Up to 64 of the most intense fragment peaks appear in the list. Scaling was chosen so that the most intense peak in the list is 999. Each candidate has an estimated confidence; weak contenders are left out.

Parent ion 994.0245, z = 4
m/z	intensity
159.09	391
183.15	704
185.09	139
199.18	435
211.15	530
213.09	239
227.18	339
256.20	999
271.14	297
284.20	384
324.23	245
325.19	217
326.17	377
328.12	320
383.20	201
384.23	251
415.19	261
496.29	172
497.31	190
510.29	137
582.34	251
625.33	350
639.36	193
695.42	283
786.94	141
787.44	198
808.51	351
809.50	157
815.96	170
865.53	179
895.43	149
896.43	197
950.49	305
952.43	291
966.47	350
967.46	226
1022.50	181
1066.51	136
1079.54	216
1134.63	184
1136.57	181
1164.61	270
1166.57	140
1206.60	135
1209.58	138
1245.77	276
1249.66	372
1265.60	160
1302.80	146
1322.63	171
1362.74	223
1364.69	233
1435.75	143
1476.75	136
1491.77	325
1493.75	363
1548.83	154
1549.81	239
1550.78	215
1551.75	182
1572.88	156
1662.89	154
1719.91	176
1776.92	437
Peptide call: LIWTIAEH(cam)IDLEGLDPLLADDPDDPLNIIIANIHK
Assignment confidence: 30%
Other possibilities: LIWTIAE(cam)HIDLEGLDPLLADDPDDPLNIIIANIHK, probability 5%
Localization is not certain.
Labelled peaks (top candidate): b15 at 1776.92; a2 at 199.18; immonium W at 159.09; int LDP at 326.17; b10 at 1249.66; y7 at 808.51; b10^2 at 625.33; b2 at 227.18; b12 at 1491.77; int DDP at 328.12; y6 at 695.42; y11 at 1245.77; int DLEG at 415.19; y5 at 582.34; int PLL at 324.23; b24^2 at 1364.69; b11 at 1362.74; int PLN at 325.19; y14^2 M+1 at 787.44; b9 at 1134.63; b4-18 at 496.29; y14 at 1572.88; b13 at 1548.83; y14^2 at 786.94; int PLLAD at 510.29

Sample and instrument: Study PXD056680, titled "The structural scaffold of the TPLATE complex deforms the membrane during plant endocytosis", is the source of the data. Sample species: Arabidopsis thaliana. Digestion: trypsin.